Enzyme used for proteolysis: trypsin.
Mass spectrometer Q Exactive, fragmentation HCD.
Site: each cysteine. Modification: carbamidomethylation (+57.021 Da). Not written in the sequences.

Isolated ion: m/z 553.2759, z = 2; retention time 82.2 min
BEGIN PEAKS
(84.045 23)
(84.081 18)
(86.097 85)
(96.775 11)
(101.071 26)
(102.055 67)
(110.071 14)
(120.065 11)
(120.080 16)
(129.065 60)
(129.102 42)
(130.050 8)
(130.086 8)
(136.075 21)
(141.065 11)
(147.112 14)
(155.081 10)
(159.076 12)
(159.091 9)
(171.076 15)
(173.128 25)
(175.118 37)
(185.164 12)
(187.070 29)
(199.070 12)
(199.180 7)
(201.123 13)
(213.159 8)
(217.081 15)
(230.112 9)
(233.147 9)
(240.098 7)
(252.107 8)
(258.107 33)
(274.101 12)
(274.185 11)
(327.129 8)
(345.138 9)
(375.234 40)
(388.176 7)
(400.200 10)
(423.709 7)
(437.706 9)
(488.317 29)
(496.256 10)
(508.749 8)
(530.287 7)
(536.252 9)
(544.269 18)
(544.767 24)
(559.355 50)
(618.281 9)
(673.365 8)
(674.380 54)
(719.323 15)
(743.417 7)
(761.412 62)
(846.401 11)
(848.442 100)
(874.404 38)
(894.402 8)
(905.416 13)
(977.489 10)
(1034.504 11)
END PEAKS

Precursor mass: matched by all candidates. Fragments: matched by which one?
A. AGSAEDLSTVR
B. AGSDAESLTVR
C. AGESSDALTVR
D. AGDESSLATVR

C. b and y ions matched: 6 for A, 7 for B, 13 for C and 7 for D.

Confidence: 99%
Explained peaks:
848.44 → y8
86.10 → Imm-L/I
102.06 → Imm-E
761.41 → y7
129.07 → b2
674.38 → y6
559.36 → y5
375.23 → y3
175.12 → y1
258.11 → b3
488.32 → y4
187.07 → GE internal
101.07 → a2
173.13 → TV-CO internal
544.77 → precursor-NH3 2+
84.05 → Imm-E-H2O
544.27 → precursor-H2O 2+
217.08 → ES internal
201.12 → TV internal
159.08 → GE-CO internal
274.10 → GES internal
199.07 → ES-H2O internal
274.19 → y2
1034.50 → y10
977.49 → y9
345.14 → b4
230.11 → a3
508.75 → y10-H2O 2+
327.13 → b4-H2O
240.10 → b3-H2O